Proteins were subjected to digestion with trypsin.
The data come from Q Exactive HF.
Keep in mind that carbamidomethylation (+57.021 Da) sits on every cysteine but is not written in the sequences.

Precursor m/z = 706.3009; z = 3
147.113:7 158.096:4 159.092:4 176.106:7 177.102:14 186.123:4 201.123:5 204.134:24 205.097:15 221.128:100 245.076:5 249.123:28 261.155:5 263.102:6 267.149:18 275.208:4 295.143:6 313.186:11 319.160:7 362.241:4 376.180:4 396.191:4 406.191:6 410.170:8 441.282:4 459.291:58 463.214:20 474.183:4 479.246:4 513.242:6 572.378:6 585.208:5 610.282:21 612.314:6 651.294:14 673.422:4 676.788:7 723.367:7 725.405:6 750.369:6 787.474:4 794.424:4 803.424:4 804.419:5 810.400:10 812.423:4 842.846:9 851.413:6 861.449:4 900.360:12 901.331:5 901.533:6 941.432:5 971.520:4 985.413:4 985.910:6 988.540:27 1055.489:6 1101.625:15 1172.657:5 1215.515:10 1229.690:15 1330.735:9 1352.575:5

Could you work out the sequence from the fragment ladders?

The precursor at m/z 706.3009, charge 3+, has a neutral mass of 2115.881 Da.

y-ion series, C-terminus onward, starting at 19.018 (water plus a proton):
y1 147.113: +128.095 = K
y2 204.134: +57.021 = G
y3 319.160: +115.026 = D
y4 406.191: +87.031 = S
y5 463.214: +57.023 = G
y6 610.282: +147.068 = F
y7 723.367: +113.085 = L/I
y8 810.400: +87.033 = S
y9 941.432: +131.032 = M
y10 1055.489: +114.057 = N
y11 1215.515: +160.026 = C(+57.02)
y12 1352.575: +137.060 = H
Beyond the last y ion, up to the whole peptide (MH+): 764.31 = an unresolved gap

Result: <764.31>HCNMSLFGSDGK, incomplete where a mass is shown. Leu and Ile weigh the same, so both are written L.

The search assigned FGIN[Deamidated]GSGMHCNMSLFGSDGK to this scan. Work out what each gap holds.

Gap 764.31 -> FGIN[Deamidated]GSGM (764.316)
Whole peptide: calculated 2115.881 Da, measured 2115.881.

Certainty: 0.98
Ion assignments:
y1	147.11
y2	204.13
y3	319.16
y4	406.19
y5	463.21
y6	610.28
y7	723.37
y8	810.40
y9	941.43
y10	1055.49
y11	1215.52
y12	1352.58
y12²⁺	676.79
y16²⁺	842.85
y17²⁺	900.36
y19²⁺	985.41
b2	205.10
y2-H2O	186.12
a2	177.10
y19²⁺+i	985.91